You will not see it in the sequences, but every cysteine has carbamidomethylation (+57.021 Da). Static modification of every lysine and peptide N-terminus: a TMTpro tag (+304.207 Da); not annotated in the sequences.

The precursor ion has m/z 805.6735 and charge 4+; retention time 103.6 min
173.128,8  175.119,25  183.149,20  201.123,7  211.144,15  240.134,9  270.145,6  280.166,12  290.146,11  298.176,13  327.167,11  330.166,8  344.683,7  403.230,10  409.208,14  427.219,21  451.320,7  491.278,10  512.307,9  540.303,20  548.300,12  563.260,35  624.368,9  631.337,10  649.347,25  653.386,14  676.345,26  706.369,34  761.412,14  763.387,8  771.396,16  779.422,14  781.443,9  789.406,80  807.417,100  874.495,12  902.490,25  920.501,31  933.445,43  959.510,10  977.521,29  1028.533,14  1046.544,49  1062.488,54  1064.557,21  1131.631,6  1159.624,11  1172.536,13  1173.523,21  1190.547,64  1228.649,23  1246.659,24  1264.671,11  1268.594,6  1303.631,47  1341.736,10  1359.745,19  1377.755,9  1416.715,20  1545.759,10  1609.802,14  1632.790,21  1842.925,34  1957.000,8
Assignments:
175.12 → y1 +R
290.15 → y2 +D
403.23 → y3 +L
563.26 → y4 +C
676.35 → y5 +L
933.45 → y7 +EQ
1062.49 → y8 +E
1190.55 → y9 +Q
1303.63 → y10 +L
1416.72 → y11 +L
1545.76 → y12 +E
1632.79 → y13 +S
1842.93 → y15 +PL
491.28 → b2 +GE
548.30 → b3 +G
649.35 → b4 +T
706.37 → b5 +G
807.42 → b6 +T
920.50 → b7 +L
977.52 → b8 +G
1064.56 → b9 +S
1264.67 → b11 +IS
1377.76 → b12 +L
330.17 → y5-NH3 2+
1172.54 → y9-H2O
1173.52 → y9-NH3
631.34 → b4-H2O
789.41 → b6-H2O
902.49 → b7-H2O
959.51 → b8-H2O
1046.54 → b9-H2O
1159.62 → b10-H2O
1246.66 → b11-H2O
1359.75 → b12-H2O
779.42 → a6
173.13 → SI-CO internal
183.15 → LP-CO internal
201.12 → SI internal
211.14 → LP internal
280.17 → SLP-H2O internal
298.18 → SLP internal
427.22 → PLSE internal
540.30 → PLSEL internal
653.39 → PLSELL internal
Best match: GEGTGTLGSISLPLSELLQEEQLCLDR
Estimated confidence: 0.99
Modifications: only the fixed ones
Formula: C131[13C]7H232N34[15N]2O49S
Theoretical neutral mass: 3218.6665 Da
Mass error: -0.5 ppm
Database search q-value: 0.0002
Order taken from the database: G1-E2, I10-S11, P13-L14, E21-Q22

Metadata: The sample is from Rattus norvegicus. The sample: material: hippocampus; time: aged (70 weeks old at start); tmt mix: ethanol gavage and water gavage rats; fraction: 24. Enzyme used for proteolysis: trypsin. The instrument was Q Exactive HF.